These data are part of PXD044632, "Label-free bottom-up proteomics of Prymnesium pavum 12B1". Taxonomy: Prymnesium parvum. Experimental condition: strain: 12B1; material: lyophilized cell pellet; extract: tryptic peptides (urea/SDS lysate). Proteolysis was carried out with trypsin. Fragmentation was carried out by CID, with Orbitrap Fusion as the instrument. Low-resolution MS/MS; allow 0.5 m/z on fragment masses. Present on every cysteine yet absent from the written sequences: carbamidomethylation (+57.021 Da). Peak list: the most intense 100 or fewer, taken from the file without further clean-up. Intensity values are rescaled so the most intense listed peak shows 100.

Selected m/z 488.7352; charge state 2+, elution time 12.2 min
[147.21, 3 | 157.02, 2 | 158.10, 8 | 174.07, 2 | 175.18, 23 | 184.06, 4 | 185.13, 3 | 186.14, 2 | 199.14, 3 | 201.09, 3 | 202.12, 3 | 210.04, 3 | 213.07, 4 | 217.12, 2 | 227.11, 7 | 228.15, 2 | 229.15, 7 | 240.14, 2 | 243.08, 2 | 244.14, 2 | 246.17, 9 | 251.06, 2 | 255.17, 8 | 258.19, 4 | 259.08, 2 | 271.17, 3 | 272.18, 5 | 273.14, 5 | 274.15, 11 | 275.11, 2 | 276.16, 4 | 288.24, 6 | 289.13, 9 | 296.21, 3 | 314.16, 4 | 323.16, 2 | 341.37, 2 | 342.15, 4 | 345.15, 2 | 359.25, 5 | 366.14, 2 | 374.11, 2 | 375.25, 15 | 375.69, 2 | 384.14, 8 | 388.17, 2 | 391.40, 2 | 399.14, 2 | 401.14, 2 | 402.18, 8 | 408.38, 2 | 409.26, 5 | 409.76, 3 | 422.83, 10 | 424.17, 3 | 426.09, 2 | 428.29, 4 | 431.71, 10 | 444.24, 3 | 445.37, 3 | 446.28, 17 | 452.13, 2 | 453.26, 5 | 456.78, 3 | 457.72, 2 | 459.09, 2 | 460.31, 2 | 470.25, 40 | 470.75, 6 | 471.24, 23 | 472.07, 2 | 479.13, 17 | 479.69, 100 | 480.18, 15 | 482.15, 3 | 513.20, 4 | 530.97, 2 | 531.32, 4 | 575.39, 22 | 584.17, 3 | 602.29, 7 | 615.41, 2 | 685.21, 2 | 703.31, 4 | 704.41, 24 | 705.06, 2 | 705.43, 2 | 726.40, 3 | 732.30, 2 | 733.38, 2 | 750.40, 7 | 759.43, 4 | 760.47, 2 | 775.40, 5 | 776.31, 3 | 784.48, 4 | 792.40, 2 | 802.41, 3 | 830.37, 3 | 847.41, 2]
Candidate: GGSAEEATVR (prob. 0.99)
Monoisotopic mass: 975.4621 Da; Precursor mass error: -6.4 ppm; Explained intensity: 51%; Species: Prymnesium parvum; Neutral mass: 975.456 Da
Peak annotations: 479.69 is parent-H2O^2, 704.41 is y6, 175.18 is y1, 575.39 is y5, 446.28 is y4, 375.25 is y3, 274.15 is y2, 431.71 is y8^2, 422.83 is y8-H2O^2, 384.14 is b5-H2O, 255.17 is b4-H2O, 402.18 is b5, 158.10 is y1-NH3, 602.29 is b7, 273.14 is b4, 775.40 is y7, 531.32 is b6, 703.31 is b8, 513.20 is b6-H2O, 428.29 is y4-H2O, 184.06 is b3-H2O, 802.41 is b9, 584.17 is b7-H2O, 202.12 is b3, 776.31 is y7 iso1, 174.07 is a3, 685.21 is b8-H2O